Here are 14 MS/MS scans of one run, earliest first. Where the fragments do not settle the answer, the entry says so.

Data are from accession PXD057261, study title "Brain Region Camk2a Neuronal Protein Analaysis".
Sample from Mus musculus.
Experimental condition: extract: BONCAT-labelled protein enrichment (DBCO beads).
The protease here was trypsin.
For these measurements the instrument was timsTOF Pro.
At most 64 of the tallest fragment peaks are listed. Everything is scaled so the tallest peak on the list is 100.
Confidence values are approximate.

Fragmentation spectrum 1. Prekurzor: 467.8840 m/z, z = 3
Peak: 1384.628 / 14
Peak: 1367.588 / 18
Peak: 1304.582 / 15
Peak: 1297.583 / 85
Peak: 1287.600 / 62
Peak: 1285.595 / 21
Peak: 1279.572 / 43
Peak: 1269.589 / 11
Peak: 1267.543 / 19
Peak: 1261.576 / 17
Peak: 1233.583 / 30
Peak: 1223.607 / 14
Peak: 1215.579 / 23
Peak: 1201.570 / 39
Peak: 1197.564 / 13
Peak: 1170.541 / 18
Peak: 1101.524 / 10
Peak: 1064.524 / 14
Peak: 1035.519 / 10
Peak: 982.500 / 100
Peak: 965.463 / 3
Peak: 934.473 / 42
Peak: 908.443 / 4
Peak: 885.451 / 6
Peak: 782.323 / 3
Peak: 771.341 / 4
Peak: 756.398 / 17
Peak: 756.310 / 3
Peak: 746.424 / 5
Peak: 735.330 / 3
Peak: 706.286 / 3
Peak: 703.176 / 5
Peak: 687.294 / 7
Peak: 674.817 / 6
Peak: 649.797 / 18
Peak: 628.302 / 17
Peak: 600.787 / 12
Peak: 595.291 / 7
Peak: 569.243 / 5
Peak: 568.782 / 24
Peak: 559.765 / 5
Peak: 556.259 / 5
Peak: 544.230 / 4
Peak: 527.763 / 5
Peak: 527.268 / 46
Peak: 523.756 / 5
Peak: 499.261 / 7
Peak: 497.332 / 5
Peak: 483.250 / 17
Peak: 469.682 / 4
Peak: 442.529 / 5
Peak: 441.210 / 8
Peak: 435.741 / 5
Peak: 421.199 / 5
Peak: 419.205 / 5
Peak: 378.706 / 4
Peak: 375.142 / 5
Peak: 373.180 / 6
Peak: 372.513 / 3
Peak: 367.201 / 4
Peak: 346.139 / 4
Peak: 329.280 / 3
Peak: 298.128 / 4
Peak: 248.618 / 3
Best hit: NSM[Oxidation]APEKENHTK
Probability correct: 99%
Calculated monoisotopic mass: 1400.6354 Da
Bonds covered: 8 of 11
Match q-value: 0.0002
Peak assignments: 378.706 = y6²⁺, 499.261 = y4, 527.268 = y9²⁺, 569.243 = b10-NH3²⁺, 600.787 = y10²⁺, 628.302 = y5, 756.398 = y6, 885.451 = y7, 965.463 = y8-NH3, 982.500 = y8, 1035.519 = y9-H2O, 1223.607 = y11-CH4SO, 1269.589 = y11-H2O, 1287.600 = y11

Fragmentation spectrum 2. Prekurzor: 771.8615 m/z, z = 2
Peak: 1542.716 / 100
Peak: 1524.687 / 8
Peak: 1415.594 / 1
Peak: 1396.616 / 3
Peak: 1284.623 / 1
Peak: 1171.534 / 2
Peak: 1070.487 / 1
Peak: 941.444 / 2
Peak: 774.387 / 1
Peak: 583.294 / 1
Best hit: SGNLTEDDKHNNAK
Probability correct: 90%
Calculated monoisotopic mass: 1541.7070 Da
Bonds covered: 6 of 13
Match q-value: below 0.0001
Peak assignments: 583.294 = y5, 941.444 = y8, 1070.487 = y9, 1171.534 = y10, 1284.623 = y11, 1396.616 = b13, 1542.716 = precursor

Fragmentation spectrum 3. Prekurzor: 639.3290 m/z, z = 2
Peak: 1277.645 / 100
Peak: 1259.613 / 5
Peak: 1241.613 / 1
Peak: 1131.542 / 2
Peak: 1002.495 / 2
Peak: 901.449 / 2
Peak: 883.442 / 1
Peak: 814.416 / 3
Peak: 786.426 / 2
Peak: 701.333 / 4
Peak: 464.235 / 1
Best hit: RNQSSQISTEK
Probability correct: 90%
Calculated monoisotopic mass: 1276.6371 Da
Bonds covered: 5 of 10
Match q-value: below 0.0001
Peak assignments: 464.235 = y4, 701.333 = b6, 786.426 = a7, 814.416 = b7, 883.442 = b8-H2O, 901.449 = b8, 1002.495 = b9, 1131.542 = b10, 1277.645 = precursor

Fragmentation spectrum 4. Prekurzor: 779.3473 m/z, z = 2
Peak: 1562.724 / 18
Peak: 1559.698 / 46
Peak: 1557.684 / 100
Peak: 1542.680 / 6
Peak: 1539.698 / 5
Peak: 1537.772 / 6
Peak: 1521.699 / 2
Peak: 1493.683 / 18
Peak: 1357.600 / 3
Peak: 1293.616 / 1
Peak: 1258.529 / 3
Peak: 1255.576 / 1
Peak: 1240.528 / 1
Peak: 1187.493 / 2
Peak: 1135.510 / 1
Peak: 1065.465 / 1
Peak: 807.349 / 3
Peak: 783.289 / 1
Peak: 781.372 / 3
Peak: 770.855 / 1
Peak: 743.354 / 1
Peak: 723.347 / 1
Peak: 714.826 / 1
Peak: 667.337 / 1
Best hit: AEVAAGDHPTDAEM[Oxidation]K
Probability correct: 90%
Calculated monoisotopic mass: 1556.6777 Da
Bonds covered: 4 of 14
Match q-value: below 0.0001
Peak assignments: 743.354 = y7-CH4SO, 807.349 = y7, 1187.493 = y11, 1240.528 = y12-H2O, 1258.529 = y12, 1357.600 = y13, 1557.684 = precursor

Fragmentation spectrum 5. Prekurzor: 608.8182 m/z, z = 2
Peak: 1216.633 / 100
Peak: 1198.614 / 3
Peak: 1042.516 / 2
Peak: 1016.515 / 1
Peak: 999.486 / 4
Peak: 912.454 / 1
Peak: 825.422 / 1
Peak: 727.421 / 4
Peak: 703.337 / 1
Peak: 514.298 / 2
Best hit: SISSDGRPLER
Probability correct: 90%
Calculated monoisotopic mass: 1215.6208 Da
Bonds covered: 4 of 10
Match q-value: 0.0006
Peak assignments: 514.298 = y4, 703.337 = b7, 727.421 = y6, 825.422 = y7-NH3, 912.454 = y8-NH3, 999.486 = y9-NH3, 1016.515 = y9, 1042.516 = b10, 1216.633 = precursor

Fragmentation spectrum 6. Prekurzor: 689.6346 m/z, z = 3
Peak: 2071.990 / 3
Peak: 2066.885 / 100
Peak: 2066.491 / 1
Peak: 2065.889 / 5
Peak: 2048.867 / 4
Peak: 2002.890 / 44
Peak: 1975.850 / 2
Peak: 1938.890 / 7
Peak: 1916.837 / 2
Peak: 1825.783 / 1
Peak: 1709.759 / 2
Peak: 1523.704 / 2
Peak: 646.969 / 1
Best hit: [Acetyl]-AEDADM[Oxidation]RNELEEM[Oxidation]QRR
Probability correct: 60%
Peak assignments: 1523.704 = y11, 1709.759 = y13, 2066.885 = precursor

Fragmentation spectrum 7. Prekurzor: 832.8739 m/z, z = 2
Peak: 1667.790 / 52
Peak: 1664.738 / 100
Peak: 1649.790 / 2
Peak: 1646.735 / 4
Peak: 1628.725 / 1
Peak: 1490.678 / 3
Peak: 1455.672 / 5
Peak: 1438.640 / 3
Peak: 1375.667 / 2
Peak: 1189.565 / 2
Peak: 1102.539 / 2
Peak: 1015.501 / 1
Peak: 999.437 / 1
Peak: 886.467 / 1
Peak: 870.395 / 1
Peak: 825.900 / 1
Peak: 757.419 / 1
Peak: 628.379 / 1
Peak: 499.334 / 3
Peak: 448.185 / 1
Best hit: SSDWSSEEEEPVRK
Probability correct: 90%
Calculated monoisotopic mass: 1663.7326 Da
Bonds covered: 9 of 13
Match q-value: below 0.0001
Peak assignments: 499.334 = y4, 628.379 = y5, 757.419 = y6, 886.467 = y7, 1015.501 = y8, 1102.539 = y9, 1189.565 = y10, 1375.667 = y11, 1490.678 = y12, 1664.738 = precursor

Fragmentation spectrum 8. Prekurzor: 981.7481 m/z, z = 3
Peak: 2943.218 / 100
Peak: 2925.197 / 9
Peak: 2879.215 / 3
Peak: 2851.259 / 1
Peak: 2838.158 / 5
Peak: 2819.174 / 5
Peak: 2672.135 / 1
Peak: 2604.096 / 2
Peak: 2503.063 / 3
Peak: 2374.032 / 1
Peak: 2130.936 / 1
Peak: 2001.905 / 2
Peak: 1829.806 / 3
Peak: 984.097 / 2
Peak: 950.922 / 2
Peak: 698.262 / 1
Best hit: SEEKPETVEEEDRAAEATEDQETSM[Oxidation]S
Probability correct: 90%
Calculated monoisotopic mass: 2942.2095 Da
Bonds covered: 9 of 25
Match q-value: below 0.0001
Peak assignments: 698.262 = y6, 950.922 = b17²⁺, 1829.806 = b16, 2001.905 = b18, 2130.936 = b19, 2374.032 = b21, 2503.063 = b22, 2604.096 = b23, 2838.158 = b25, 2943.218 = precursor

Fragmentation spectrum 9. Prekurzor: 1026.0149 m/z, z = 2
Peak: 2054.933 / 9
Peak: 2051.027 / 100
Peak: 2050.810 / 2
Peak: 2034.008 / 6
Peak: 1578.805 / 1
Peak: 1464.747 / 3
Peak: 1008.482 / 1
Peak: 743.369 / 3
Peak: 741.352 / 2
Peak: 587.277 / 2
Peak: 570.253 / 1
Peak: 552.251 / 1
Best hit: IGNSTNPGPALATNPQNAASR
Probability correct: 60%
Peak assignments: 570.253 = b6-NH3, 587.277 = b6, 741.352 = b8, 743.369 = y7, 1464.747 = y15, 1578.805 = y16, 2051.027 = precursor

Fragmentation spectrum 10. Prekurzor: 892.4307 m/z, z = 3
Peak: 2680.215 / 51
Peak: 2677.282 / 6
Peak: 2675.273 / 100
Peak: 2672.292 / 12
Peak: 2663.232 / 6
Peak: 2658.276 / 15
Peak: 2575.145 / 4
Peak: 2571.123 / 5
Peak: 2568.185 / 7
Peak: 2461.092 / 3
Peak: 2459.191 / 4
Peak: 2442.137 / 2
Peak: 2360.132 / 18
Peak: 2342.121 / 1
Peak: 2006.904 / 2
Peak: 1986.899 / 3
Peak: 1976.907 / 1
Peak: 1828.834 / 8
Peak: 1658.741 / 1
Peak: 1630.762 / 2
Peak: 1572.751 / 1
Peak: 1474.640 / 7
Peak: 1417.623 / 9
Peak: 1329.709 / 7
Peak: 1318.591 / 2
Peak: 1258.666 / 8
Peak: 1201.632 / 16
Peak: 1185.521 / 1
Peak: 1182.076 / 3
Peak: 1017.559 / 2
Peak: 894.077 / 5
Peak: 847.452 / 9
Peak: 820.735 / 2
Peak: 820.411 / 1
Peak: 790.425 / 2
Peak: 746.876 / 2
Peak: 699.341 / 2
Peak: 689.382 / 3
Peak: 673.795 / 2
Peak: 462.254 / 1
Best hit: SEVPERPNNC[Carbamidomethyl]YAGPSGLGTGGLDISK
Probability correct: 90%
Calculated monoisotopic mass: 2674.2657 Da
Bonds covered: 12 of 25
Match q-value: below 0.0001
Peak assignments: 462.254 = y4, 673.795 = b11²⁺, 689.382 = y7, 746.876 = y16²⁺, 790.425 = y8, 847.452 = y9, 1017.559 = y11, 1201.632 = y13, 1258.666 = y14, 1329.709 = y15, 1417.623 = b12, 1474.640 = b13, 1658.741 = b15, 1828.834 = b17, 1986.899 = b19, 2342.121 = y23-H2O, 2360.132 = y23, 2442.137 = b24, 2459.191 = y24, 2675.273 = precursor

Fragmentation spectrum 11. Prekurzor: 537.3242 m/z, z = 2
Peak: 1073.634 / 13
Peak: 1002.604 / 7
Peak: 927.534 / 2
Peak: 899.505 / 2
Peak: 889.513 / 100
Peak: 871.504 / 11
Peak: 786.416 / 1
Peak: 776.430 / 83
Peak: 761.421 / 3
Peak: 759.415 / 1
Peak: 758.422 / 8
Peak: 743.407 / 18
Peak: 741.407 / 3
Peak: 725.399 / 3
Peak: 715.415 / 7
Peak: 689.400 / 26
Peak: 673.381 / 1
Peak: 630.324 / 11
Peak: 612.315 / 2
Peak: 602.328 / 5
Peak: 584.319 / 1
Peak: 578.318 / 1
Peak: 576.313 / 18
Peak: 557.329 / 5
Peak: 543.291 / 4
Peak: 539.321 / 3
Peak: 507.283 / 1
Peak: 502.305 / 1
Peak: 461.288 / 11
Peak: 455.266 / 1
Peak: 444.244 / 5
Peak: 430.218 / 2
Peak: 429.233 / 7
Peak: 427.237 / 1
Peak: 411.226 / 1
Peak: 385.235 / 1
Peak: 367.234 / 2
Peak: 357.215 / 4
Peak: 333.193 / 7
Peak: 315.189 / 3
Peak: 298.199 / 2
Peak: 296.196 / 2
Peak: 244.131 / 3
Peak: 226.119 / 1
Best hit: AILSLDKWK
Probability correct: 99%
Calculated monoisotopic mass: 1072.6281 Da
Bonds covered: 8 of 8
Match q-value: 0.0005
Peak assignments: 244.131 = internal-DK, 333.193 = y2, 357.215 = internal-LDK, 367.234 = b4-H2O, 429.233 = internal-LSLD, 444.244 = internal-SLDK, 455.266 = b8-H2O²⁺, 461.288 = y3, 543.291 = internal-LDKW, 576.313 = y4, 689.400 = y5, 758.422 = y6-H2O, 759.415 = y6-NH3, 776.430 = y6, 871.504 = y7-H2O, 889.513 = y7, 927.534 = b8, 1002.604 = y8, 1073.634 = precursor

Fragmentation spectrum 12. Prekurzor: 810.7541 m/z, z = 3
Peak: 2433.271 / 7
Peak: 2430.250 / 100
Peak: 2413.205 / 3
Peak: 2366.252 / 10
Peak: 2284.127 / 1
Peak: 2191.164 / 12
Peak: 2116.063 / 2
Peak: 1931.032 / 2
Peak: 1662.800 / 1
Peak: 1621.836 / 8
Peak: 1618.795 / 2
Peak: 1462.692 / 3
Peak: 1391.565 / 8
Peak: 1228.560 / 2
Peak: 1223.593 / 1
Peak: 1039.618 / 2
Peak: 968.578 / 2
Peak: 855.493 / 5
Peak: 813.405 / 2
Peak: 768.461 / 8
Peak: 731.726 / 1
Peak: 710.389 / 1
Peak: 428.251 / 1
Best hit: [Gln->pyro-Glu]-QQPYQM[Oxidation]RPSLYALSPVKEPAK
Probability correct: 90%
Calculated monoisotopic mass: 2429.2413 Da
Bonds covered: 8 of 20
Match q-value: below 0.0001
Peak assignments: 428.251 = y8²⁺, 768.461 = y7, 855.493 = y8, 968.578 = y9, 1039.618 = y10, 1462.692 = b12, 1662.800 = b14, 1931.032 = y17, 2116.063 = b18, 2191.164 = y19, 2284.127 = b20, 2430.250 = precursor

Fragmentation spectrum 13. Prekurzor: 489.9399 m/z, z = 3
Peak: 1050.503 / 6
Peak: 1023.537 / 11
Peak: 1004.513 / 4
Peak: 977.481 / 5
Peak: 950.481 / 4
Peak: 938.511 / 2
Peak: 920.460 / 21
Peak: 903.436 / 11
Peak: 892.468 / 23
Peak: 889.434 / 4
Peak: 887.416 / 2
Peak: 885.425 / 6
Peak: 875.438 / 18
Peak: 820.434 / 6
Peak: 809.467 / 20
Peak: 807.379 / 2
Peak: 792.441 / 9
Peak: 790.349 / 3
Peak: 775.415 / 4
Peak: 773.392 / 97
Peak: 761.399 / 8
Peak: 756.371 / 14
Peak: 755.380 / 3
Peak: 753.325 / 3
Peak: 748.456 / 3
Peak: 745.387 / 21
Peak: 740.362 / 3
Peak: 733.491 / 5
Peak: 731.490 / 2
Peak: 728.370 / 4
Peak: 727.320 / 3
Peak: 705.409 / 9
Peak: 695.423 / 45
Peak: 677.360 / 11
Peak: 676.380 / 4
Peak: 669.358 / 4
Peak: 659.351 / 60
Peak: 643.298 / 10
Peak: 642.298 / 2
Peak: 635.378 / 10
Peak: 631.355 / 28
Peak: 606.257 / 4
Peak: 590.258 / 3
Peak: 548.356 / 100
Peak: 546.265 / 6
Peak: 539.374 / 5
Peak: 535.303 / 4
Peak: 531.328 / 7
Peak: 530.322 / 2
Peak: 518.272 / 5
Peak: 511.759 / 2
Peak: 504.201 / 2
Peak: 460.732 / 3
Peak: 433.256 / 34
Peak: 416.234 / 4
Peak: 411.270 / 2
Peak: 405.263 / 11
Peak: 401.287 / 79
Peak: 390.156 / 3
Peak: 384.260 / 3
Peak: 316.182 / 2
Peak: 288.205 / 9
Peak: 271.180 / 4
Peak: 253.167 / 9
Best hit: IRYPENFFLLR
Probability correct: 99%
Calculated monoisotopic mass: 1466.8034 Da
Bonds covered: 7 of 10
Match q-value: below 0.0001
Peak assignments: 253.167 = b2-NH3, 271.180 = y2-NH3, 288.205 = y2, 384.260 = y3-NH3, 401.287 = y3, 405.263 = a3, 433.256 = b3, 460.732 = b7²⁺, 531.328 = y4-NH3, 546.265 = internal-RYPE, 548.356 = y4, 631.355 = a5, 659.351 = b5, 669.358 = y10-NH3²⁺, 695.423 = y5, 755.380 = b6-H2O, 756.371 = b6-NH3, 773.392 = b6, 792.441 = y6-NH3, 809.467 = y6, 892.468 = a7, 903.436 = b7-NH3, 920.460 = b7, 938.511 = y7, 1050.503 = b8-NH3

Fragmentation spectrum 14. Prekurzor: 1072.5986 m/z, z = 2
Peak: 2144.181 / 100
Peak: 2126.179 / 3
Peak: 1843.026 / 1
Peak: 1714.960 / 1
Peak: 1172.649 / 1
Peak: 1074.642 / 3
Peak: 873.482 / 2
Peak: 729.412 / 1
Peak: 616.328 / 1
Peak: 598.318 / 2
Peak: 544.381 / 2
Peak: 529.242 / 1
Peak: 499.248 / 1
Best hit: STLQSVISGVGELDVDKGLVK
Probability correct: 90%
Calculated monoisotopic mass: 2143.1736 Da
Bonds covered: 6 of 20
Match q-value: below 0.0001
Peak assignments: 499.248 = b5-H2O, 544.381 = y5, 598.318 = b6-H2O, 616.328 = b6, 729.412 = b7, 1172.649 = y11, 1714.960 = y17, 1843.026 = y18, 2144.181 = precursor